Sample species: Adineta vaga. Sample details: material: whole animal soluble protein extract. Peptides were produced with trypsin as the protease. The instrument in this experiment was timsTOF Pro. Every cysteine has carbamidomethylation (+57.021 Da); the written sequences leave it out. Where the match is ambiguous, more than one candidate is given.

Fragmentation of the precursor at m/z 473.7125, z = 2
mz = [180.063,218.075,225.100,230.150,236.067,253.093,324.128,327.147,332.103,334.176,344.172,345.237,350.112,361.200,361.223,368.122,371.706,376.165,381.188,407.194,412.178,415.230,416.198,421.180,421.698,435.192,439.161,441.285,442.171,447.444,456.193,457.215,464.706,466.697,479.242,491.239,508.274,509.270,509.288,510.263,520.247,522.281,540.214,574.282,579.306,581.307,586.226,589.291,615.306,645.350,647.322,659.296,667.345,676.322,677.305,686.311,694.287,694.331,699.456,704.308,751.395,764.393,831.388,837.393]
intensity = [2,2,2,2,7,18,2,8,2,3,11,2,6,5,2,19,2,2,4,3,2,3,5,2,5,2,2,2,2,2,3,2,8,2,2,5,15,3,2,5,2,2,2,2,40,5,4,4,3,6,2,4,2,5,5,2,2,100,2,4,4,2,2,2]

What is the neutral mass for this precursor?
It comes to 945.410 Da, via (m/z − 1.00728) × 2.

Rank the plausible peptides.
DHDAFWR
ID confidence: 0.98

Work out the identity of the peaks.
ion	m/z
a2	225.100
b2	253.093
int HDA	324.128
y2-17	344.172
b3-18	350.112
y2	361.200
b3	368.122
y6-18^2+	407.194
y6^2+	416.198
b4	439.161
p-18^2+	464.706
y3-17	491.239
y3	508.274
y4	579.306
b5	586.226
y5-18	676.322
y5-17	677.305
y5	694.331
y6	831.388

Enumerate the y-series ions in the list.
y2, y3, y4, y5 and y6.

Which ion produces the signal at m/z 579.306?
At m/z 579.306: y4, corresponding to the last 4 residues (AFWR), charge 1+.